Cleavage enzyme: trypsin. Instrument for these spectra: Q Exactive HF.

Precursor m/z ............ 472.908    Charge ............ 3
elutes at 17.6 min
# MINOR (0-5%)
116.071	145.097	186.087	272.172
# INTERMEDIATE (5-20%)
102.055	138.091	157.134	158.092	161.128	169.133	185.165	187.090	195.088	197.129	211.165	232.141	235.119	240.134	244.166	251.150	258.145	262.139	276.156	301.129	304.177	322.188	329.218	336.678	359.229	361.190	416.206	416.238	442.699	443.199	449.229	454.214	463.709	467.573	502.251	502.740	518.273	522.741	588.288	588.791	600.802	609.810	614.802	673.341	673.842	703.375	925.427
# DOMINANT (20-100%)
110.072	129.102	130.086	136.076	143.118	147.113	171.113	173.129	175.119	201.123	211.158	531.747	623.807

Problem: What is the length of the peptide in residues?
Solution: A total of 12 residues.

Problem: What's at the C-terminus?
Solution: Lysine, K.

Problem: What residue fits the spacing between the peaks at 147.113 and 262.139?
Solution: Observed difference: 115.026. Matching residue: aspartate (D). Residue mass: 115.027.

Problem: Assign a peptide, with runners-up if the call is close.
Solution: AVALHYDEQKDK (prob. 0.99)

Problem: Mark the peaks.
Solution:
| m/z | ion |
|---|---|
| 102.055 | E immonium |
| 110.072 | H immonium |
| 129.102 | y1-H2O |
| 130.086 | y1-NH3 |
| 136.076 | Y immonium |
| 143.118 | a2 |
| 147.113 | y1 |
| 171.113 | b2 |
| 251.150 | LH internal |
| 262.139 | y2 |
| 301.129 | HY internal |
| 322.188 | ALH internal |
| 416.206 | y10 3+ |
| 449.229 | y11 3+ |
| 454.214 | y7-H2O 2+ |
| 522.741 | y8-H2O 2+ |
| 531.747 | y8 2+ |
| 588.288 | y9 2+ |
| 588.791 | y9 2+ 13C |
| 614.802 | y10-H2O 2+ |
| 623.807 | y10 2+ |
| 673.341 | y11 2+ |
| 673.842 | y11 2+ 13C |
| 925.427 | y7 |